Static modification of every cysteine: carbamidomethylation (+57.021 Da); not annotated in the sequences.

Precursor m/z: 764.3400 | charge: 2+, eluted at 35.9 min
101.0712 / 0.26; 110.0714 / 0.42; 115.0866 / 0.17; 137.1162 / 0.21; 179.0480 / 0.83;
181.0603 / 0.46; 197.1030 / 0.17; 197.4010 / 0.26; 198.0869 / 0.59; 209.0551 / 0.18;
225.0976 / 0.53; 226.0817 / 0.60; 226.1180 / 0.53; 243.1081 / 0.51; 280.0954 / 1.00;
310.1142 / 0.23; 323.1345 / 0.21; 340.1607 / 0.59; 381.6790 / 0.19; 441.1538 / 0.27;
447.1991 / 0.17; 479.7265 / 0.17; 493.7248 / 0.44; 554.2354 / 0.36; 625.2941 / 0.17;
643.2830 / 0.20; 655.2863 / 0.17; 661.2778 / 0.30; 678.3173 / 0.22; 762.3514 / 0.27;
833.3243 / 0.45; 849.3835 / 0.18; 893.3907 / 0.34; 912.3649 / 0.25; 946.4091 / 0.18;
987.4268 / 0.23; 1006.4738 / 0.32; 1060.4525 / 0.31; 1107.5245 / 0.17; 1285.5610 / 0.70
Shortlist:
#1 QNPQNIGDHMLTC [fairly confident]
Modifications: only the fixed ones
Calculated monoisotopic mass: 1526.6606 Da
Source protein: Zinc finger protein 638 (ZNF638, Q14966)
Stretches of unproven order: Q1-N2, G7-D8, H9-L11
Annotated peaks:
101.0712  a1
110.0714  imm. H
179.0480  y1
225.0976  b2-H2O
226.0817  b2-NH3
226.1180  int. PQ
243.1081  b2
280.0954  y2
310.1142  int. GDH
323.1345  b3-NH3
340.1607  b3
441.1538  int. GDHM
493.7248  b9-H2O^2
625.2941  int. PQNIGD
643.2830  y11^2
661.2778  y5
678.3173  b6-NH3
833.3243  y7
849.3835  b8-H2O
946.4091  y8
987.4268  b9-NH3
1060.4525  y9
1285.5610  y11

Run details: Taxonomy: Homo sapiens. Experimental condition: strain: HEK293; material: cells; extract: total proteome; method: SILAC labelling; fraction: 04. Fragmentation used: HCD.